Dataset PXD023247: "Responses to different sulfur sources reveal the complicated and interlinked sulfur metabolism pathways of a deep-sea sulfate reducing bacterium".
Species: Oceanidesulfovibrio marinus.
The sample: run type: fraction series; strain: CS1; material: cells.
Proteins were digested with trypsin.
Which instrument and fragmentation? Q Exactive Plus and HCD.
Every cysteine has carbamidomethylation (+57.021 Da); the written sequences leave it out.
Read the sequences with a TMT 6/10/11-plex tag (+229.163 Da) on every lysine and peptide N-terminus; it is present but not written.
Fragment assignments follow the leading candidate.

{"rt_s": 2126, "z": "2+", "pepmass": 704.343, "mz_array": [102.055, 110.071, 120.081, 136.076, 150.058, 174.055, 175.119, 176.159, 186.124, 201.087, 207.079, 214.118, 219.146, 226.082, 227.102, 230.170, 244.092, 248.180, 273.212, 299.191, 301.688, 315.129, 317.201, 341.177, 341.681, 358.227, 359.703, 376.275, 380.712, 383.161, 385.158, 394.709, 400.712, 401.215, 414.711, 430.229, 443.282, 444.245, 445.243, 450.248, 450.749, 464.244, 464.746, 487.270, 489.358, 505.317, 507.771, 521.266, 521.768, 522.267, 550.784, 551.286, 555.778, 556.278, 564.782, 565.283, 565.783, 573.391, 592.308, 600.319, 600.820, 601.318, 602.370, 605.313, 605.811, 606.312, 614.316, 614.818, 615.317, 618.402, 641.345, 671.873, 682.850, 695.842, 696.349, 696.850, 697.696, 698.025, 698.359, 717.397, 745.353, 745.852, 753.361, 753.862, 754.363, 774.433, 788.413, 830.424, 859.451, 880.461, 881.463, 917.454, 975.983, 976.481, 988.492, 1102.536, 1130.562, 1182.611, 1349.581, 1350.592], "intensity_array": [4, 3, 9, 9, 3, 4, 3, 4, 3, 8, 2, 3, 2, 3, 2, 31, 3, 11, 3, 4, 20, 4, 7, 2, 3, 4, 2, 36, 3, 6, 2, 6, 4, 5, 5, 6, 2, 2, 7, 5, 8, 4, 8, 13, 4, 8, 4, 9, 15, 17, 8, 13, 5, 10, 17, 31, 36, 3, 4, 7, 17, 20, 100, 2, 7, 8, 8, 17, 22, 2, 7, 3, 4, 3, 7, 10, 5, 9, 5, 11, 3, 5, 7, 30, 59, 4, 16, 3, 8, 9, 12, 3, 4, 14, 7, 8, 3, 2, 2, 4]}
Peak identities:
230.170 whole tag
788.413 b5+
487.270 b2+
120.081 imm. F
1102.536 b8+
859.451 b6+
988.492 b7+
641.345 b4+
358.227 b1+
102.055 imm. E
150.058 y1+
207.079 y2+
Best match: QEPGFAENVGM
Confidence: 0.90
Modified residues: only the fixed ones | Intensity explained: 12% | Protein: Molybdopterin synthase catalytic subunit (DQK91_15015, A0A6P1ZF45) | Protein positions: 12-22 | Taxon: Oceanidesulfovibrio marinus | Neutral mass: 1406.671 Da